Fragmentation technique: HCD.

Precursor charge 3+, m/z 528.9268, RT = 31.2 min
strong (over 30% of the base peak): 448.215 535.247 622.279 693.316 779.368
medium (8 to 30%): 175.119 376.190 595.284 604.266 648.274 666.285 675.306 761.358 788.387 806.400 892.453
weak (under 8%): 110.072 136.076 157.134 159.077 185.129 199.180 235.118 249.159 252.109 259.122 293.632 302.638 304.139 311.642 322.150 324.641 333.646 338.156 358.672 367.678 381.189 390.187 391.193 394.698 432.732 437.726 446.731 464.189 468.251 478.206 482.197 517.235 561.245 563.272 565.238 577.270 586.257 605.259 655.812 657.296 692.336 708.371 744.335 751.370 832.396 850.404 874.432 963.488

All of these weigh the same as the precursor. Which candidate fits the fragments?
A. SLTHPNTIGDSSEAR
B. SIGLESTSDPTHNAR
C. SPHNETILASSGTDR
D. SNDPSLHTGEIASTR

C fits best. Count the b and y ions that match: 4 for A, 1 for B, 17 for C and 2 for D.

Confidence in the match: near certain, 99%
Identified fragments: y1+ = 175.119; y3+ = 391.193; y4+ = 448.215; y5+ = 535.247; y6+ = 622.279; y6++ = 311.642; y7+ = 693.316; y8+ = 806.400; b3+ = 322.150; b5+ = 565.238; b6+ = 666.285; b6++ = 333.646; b7+ = 779.368; b7++ = 390.187; b8+ = 892.453; b8++ = 446.731; b9+ = 963.488; y5-H2O+ = 517.235; y5-H2O++ = 259.122; y6-H2O+ = 604.266; y6-H2O++ = 302.638; y7-H2O+ = 675.306; y7-H2O++ = 338.156; y8-H2O+ = 788.387; y8-H2O++ = 394.698; b3-H2O+ = 304.139; b6-H2O+ = 648.274; b6-H2O++ = 324.641; b7-H2O+ = 761.358; b8-H2O++ = 437.726; a7+ = 751.370; int LA-CO = 157.134; int AS = 159.077; int LA = 185.129; int PH = 235.118; int HN = 252.109; int PHNE = 478.206; int HNET = 482.197; int PHNETI = 692.336; imm. H = 110.072